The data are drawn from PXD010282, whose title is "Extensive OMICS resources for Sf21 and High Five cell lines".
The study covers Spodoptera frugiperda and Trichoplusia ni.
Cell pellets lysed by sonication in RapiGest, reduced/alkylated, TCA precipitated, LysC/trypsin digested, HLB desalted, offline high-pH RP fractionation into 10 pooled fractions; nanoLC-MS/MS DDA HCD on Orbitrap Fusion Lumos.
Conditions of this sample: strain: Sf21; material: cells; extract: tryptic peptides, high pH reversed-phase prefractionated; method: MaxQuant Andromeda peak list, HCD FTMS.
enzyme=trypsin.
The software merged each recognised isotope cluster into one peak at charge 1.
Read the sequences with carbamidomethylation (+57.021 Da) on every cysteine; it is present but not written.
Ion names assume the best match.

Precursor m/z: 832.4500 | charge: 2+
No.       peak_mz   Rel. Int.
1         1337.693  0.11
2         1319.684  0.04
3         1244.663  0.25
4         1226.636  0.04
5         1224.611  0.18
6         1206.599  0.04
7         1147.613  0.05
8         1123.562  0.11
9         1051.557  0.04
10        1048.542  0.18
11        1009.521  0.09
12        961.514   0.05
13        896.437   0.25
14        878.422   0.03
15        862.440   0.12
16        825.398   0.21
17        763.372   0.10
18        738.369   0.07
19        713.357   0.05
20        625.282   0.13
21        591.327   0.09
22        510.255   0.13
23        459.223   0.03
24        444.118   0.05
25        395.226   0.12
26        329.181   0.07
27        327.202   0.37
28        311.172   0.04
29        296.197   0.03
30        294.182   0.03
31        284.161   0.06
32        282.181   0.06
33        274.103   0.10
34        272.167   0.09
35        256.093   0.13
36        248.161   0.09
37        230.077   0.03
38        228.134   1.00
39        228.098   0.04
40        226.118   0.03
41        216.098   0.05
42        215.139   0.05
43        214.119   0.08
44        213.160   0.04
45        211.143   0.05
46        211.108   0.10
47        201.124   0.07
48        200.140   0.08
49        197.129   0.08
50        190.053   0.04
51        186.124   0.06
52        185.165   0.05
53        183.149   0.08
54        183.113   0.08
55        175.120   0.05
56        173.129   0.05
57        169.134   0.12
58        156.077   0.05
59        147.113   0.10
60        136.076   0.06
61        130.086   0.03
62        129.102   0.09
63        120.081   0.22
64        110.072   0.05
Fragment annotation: 147.113: y1 +K, 248.161: y2 +T, 395.226: y3 +F, 510.255: y4 +D, 625.282: y5 +D, 738.369: y6 +I, 825.398: y7 +S, 896.437: y8 +A, 1009.521: y9 +L, 1123.562: y10 +N, 1224.611: y11 +T, 1337.693: y12 +L, 228.134: b2 +LN, 327.202: b3 +V, 129.102: y1-H2O, 130.086: y1-NH3, 878.422: y8-H2O, 1206.599: y11-H2O, 1319.684: y12-H2O, 211.108: b2-NH3, 200.140: a2, 173.129: int(SI-CO), 183.113: int(SI-H2O), 185.165: int(VL-CO), 186.124: int(NV-CO), 197.129: int(LT-H2O), 201.124: int(SI), 213.160: int(VL), 214.119: int(NV), 215.139: int(LT), 216.098: int(TN), 311.172: int(LTN-H2O), 329.181: int(LTN), 120.081: immonium F
Peptide call: LNVLTNLASIDDFTK (confident)
Mods: none | Molecular formula: C74H122N18O25 | Calculated mass: 1662.8829 Da | Precursor error: +1.6 ppm | Bonds covered: 13 of 14 | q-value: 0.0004 | Residues whose order the peaks leave open: L1-N2